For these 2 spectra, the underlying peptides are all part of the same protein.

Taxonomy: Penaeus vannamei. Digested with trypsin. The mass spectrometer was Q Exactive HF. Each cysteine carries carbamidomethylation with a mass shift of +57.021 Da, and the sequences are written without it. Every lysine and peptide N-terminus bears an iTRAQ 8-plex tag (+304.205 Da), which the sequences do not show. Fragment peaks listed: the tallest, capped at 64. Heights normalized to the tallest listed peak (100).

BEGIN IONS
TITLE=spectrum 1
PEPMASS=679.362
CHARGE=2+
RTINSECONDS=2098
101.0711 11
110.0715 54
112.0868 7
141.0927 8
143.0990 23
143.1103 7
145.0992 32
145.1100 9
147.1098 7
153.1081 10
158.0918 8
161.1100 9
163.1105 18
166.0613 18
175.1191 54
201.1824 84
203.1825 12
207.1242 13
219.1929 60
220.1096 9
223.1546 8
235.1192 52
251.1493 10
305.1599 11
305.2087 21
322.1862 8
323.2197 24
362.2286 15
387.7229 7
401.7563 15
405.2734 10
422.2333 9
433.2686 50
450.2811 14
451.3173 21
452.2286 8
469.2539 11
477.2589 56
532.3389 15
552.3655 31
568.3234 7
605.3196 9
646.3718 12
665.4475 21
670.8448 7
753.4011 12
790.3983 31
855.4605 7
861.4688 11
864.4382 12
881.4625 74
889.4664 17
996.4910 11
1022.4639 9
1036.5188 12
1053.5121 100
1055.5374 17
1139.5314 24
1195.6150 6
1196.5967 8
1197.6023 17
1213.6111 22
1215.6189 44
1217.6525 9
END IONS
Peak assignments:
101.0711 imm(Q)
112.0868 imm(R-NH3)
158.0918 y1-NH3
175.1191 y1
305.1599 y2-NH3
322.1862 y2
362.2286 b1
452.2286 y3-NH3
469.2539 y3
477.2589 b2
568.3234 y4
605.3196 b3
670.8448 p-NH3^2
753.4011 y6
790.3983 b5
861.4688 a6
864.4382 y7-NH3
881.4625 y7
889.4664 b6
996.4910 y8
Peptide matches:
1. GDQGQVFFR 99%

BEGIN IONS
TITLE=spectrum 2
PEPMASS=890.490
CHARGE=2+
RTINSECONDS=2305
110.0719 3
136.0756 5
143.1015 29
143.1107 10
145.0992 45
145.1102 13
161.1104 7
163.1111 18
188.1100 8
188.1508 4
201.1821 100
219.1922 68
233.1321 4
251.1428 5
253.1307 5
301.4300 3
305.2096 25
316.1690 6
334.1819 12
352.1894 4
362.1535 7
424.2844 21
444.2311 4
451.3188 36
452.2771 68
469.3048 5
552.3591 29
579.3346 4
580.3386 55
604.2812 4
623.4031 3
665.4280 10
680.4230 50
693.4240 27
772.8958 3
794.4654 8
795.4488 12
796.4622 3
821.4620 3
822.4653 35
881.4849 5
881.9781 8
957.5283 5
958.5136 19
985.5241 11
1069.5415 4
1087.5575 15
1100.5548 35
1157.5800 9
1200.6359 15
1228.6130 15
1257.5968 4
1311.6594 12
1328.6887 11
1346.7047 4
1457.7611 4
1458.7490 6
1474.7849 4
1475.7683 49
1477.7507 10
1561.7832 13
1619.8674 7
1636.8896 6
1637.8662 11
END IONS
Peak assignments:
136.0756 imm(Y)
305.2096 tag ion
424.2844 a1
451.3188 y1
452.2771 b1
552.3591 y2
580.3386 b2
623.4031 y3
665.4280 a3
680.4230 y4
693.4240 b3
794.4654 a4
795.4488 y5
822.4653 b4
881.4849 p-H2O^2
881.9781 p-NH3^2
957.5283 a5
958.5136 y6
985.5241 b5
1069.5415 y7-H2O
1087.5575 y7
1100.5548 b6
1157.5800 b7
1200.6359 y8
1228.6130 b8
1311.6594 b9-H2O
1328.6887 y9
Peptide matches:
1. FQLEYDGATK 99%

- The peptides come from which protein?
  Protein singed (C7M84_000343, A0A3R7MF99).

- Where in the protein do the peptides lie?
  FQLEYDGATK (346-355), GDQGQVFFR (473-481).

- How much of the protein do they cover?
  19 of the 548 residues, or 3%.